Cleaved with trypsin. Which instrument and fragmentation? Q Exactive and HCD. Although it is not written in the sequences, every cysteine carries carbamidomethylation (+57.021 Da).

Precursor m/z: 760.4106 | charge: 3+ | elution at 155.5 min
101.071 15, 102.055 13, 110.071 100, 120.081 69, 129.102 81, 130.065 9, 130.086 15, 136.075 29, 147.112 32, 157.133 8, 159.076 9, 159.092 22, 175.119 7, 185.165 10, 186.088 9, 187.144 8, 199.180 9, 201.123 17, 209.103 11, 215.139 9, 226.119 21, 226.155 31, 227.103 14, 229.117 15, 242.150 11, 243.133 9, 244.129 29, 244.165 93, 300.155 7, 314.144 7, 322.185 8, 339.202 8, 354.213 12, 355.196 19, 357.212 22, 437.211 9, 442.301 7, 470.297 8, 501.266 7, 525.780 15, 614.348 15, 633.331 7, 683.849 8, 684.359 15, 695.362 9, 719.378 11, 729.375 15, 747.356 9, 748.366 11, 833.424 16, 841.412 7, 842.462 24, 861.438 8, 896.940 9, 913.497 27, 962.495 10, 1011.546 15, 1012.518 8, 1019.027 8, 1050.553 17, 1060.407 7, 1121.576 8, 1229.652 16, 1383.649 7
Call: KDILQNAIDFAHALDIEQPK
Certainty: confident
PTMs: none
Elemental formula: C102H163N27O32
Calculated mass: 2278.1957 Da
Precursor mass error: +6.2 ppm
Intensity explained: 80%
Cleavages seen: 12 of 19
Precursor neutral mass: 2278.210 Da
Stretches of unproven order: K1-D2, Q5-D9, F10-A11, E17-Q18
Assignments:
mz,ion
101.071,imm. Q
102.055,imm. E
110.071,imm. H
120.081,imm. F
129.102,y1-18
130.086,y1-17
147.112,y1
186.088,int. NA
201.123,int. DI-28
209.103,int. AH
215.139,int. IE-28
226.119,b2-18
226.155,y2-18
227.103,b2-17
229.117,int. DI
242.150,int. LQ
243.133,int. IE
244.129,b2
244.165,y2
300.155,int. AID
314.144,int. QNA
322.185,int. HAL
339.202,b3-18
354.213,y3-18
355.196,y3-17
357.212,b3
437.211,int. HALD
442.301,a4
470.297,b4
501.266,y4
525.780,y9^2
614.348,y5
695.362,b6-17
719.378,b13^2
729.375,y6
833.424,b15^2
842.462,y7
896.940,y16-17^2
913.497,y8
1011.546,b9
1050.553,y9
1229.652,b11